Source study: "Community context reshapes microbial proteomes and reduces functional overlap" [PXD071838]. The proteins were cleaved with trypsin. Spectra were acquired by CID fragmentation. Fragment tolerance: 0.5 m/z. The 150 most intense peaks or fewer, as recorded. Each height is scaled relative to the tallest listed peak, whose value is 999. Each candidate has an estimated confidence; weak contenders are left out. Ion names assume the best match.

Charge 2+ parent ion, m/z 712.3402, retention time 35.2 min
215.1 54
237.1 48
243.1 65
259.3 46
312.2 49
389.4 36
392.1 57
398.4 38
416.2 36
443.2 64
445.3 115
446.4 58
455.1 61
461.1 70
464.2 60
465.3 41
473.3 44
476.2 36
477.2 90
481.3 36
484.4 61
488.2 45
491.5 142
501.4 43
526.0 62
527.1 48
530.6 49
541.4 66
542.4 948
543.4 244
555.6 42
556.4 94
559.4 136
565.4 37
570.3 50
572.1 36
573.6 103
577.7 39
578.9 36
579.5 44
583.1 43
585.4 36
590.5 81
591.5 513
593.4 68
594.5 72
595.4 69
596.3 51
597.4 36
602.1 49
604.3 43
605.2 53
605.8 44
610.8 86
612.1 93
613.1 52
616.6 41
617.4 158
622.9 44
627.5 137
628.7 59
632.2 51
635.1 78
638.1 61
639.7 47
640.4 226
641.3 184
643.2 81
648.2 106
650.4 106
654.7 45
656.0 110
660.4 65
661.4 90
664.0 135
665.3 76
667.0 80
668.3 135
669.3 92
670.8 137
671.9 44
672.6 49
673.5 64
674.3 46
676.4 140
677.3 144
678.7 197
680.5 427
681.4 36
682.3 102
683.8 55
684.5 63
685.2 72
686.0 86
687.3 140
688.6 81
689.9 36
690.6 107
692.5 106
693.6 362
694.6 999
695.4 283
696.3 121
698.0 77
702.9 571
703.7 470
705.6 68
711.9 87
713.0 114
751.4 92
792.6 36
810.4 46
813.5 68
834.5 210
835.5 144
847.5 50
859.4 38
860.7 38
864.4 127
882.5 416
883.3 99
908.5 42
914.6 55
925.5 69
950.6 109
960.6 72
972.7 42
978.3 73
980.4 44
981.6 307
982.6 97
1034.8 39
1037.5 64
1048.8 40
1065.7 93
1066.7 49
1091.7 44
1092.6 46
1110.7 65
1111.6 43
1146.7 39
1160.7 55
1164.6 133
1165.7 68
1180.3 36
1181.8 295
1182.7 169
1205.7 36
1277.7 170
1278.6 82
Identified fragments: [(445.3, "y4"), (542.4, "y5 +P"), (834.5, "y7 +EY"), (981.6, "y8 +M[Oxidation]"), (491.5, "y8(2+)"), (1110.7, "y9 +E"), (1181.8, "y10 +A"), (591.5, "y10(2+)"), (656.0, "y11(2+) +E"), (443.2, "b4"), (590.5, "b5 +M[Oxidation]"), (882.5, "b7 +EY"), (1164.6, "b10 +PGQ"), (1277.7, "b11 +I"), (1092.6, "y9-18"), (864.4, "b7-18"), (702.9, "p-18(2+)"), (543.4, "y5 iso1"), (835.5, "y7 iso1"), (883.3, "b7 iso1"), (982.6, "y8 iso1"), (1111.6, "y9 iso1"), (1165.7, "b10 iso1"), (1182.7, "y10 iso1"), (1278.6, "b11 iso1")]
Potential peptides: {"IEAEM[Oxidation]EYPGQIK": "confident"}
Molecular formula: C62H98N14O22S; Matched intensity: 33%; Precursor neutral mass: 1422.666 Da; Order not shown by the fragments: E6-Y7, G9-Q10